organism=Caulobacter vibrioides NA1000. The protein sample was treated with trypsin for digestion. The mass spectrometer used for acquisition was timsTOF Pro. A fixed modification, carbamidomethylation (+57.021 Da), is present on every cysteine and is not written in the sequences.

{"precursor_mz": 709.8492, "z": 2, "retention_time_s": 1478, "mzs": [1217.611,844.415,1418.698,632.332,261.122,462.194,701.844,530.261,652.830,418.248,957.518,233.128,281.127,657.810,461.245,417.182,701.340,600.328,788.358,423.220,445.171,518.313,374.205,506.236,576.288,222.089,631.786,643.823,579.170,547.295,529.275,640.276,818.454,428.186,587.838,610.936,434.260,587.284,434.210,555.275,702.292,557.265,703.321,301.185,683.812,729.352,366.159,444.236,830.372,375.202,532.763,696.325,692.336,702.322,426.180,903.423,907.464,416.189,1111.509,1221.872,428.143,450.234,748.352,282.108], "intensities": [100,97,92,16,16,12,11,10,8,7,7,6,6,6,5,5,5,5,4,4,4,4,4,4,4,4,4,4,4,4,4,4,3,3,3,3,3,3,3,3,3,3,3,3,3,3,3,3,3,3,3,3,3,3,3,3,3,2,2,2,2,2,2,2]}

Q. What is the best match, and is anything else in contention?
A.
1) NSPYLPDDVKDR, almost certain, 99%

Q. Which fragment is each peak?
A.
int(PY-CO)	233.128
int(PY)	261.122
b3-H2O	281.127
b3-NH3	282.108
int(PYL)	374.205
y3	418.248
b4-NH3	445.171
b4	462.194
int(PDDVK)	555.275
b5-H2O	557.265
y5	632.332
y11-H2O²⁺	643.823
y11²⁺	652.830
precursor-NH3²⁺	701.340
y6-H2O	729.352
y7	844.415
y8	957.518
y10	1217.611
precursor	1418.698

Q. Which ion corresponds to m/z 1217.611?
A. At m/z 1217.611: y10, corresponding to the last 10 residues (PYLPDDVKDR), charge 1+.

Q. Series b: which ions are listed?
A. b4.